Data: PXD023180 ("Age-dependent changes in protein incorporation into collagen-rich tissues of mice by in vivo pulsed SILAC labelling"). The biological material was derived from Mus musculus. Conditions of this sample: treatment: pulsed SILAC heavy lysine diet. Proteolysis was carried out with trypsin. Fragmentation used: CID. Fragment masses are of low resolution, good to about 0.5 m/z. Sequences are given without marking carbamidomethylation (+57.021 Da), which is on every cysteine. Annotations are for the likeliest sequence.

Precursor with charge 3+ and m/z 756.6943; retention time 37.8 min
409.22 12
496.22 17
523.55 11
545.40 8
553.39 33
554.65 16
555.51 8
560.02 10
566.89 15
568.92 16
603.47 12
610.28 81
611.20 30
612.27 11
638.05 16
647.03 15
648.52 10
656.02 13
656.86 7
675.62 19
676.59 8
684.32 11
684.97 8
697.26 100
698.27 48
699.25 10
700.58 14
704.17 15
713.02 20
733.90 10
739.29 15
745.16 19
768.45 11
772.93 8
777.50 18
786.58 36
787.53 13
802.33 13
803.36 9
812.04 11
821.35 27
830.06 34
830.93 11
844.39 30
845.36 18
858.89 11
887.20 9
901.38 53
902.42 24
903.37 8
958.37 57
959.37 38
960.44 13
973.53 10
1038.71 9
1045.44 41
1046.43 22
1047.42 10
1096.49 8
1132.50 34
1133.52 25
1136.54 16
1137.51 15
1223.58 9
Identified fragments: 409.22 y3+; 496.22 y4+; 553.39 y5+; 610.28 y6+; 697.26 y7+; 844.39 y8+; 901.38 y9+; 958.37 y10+; 1045.44 y11+; 1132.50 y12+; 566.89 y12++; 648.52 y13++; 733.90 y16++; 545.40 b5+; 802.33 b8+; 973.53 b11+; 1136.54 b12+; 568.92 b12++; 1223.58 b13+; 656.02 b14++; 684.32 b15++; 713.02 b16++; 786.58 b17++; 830.06 b18++; 858.89 b19++; 887.20 b20++; 603.47 b13-H2O++; 777.50 b17-H2O++; 611.20 y6+ isotope; 698.27 y7+ isotope; 845.36 y8+ isotope; 902.42 y9+ isotope; 959.37 y10+ isotope; 1046.43 y11+ isotope; 1133.52 y12+ isotope
Hits:
- VSSTR[Methyl]GSLGGGYSSGGFSGGSFSR, probability 80%
- none of these, probability 20%
Neutral mass: 2267.061 Da